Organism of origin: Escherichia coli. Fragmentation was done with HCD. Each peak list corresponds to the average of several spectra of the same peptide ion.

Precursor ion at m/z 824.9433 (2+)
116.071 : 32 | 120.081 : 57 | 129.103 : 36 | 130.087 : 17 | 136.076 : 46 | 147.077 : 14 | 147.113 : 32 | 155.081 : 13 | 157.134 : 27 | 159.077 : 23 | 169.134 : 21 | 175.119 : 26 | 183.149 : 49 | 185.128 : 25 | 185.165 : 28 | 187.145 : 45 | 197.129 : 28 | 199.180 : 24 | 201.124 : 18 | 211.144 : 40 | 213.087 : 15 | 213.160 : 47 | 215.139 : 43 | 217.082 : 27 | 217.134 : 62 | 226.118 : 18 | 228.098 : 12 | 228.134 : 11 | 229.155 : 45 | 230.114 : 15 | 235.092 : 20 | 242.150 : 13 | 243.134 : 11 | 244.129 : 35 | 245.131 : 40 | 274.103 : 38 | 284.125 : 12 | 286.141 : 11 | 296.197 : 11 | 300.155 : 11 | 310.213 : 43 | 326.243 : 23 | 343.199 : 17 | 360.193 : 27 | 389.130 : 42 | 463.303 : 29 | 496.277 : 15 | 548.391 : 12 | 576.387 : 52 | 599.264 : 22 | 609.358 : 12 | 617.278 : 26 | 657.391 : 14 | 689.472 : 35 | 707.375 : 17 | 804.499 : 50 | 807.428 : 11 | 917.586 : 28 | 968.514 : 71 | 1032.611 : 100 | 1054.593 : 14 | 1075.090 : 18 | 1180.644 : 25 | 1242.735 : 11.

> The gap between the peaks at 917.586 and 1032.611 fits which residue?
The residue matching the gap of 115.025 is aspartate (D), residue mass 115.027.

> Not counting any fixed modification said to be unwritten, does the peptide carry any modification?
Nope.

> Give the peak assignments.
235.092 → y2
617.278 → y6
213.160 → b2
326.243 → b3
463.303 → b4
576.387 → b5
689.472 → b6
804.499 → b7
917.586 → b8
1032.611 → b9
217.082 → y2-18
274.103 → y3-18
389.130 → y4-18
599.264 → y6-18
185.165 → a2
548.391 → a5
286.141 → internal IDG

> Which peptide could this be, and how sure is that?
VLLHLIDIDPIDGTD
Certainty: secure, 99%

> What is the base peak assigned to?
The peak at m/z 1032.611 comes from b9, that is, the first 9 residues (VLLHLIDID), charge 1+.

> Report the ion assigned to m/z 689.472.
The peak at m/z 689.472 is assigned to b6, which represents the first 6 residues (VLLHLI), charge 1+.